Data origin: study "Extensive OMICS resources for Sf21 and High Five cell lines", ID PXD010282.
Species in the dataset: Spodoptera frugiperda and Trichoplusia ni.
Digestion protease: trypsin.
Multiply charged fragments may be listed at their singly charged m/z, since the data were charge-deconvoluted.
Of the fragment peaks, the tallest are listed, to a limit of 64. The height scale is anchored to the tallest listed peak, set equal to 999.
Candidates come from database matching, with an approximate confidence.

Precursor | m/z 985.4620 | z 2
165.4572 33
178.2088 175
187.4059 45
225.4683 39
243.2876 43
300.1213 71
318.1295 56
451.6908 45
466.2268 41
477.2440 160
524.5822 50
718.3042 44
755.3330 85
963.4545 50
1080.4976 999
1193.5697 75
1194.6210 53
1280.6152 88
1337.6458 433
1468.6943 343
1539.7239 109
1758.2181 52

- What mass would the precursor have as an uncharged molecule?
  The m/z less the proton mass (1.00728), all multiplied by 2, is 1968.909 Da.

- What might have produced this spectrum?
    STELAMGSLPIDYDQSSR [99%]

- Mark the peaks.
  * 300.12 = b3-H2O
* 318.13 = b3
* 477.24 = y4
* 755.33 = y6
* 1080.50 = y9
* 1193.57 = y10
* 1280.62 = y11
* 1337.65 = y12
* 1468.69 = y13
* 1539.72 = y14

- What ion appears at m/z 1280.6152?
  Ion y11 is the peak at m/z 1280.6152: the last 11 residues (SLPIDYDQSSR), charge 1+.

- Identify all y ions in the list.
  y4, y6, y9, y10, y11, y12, y13 and y14.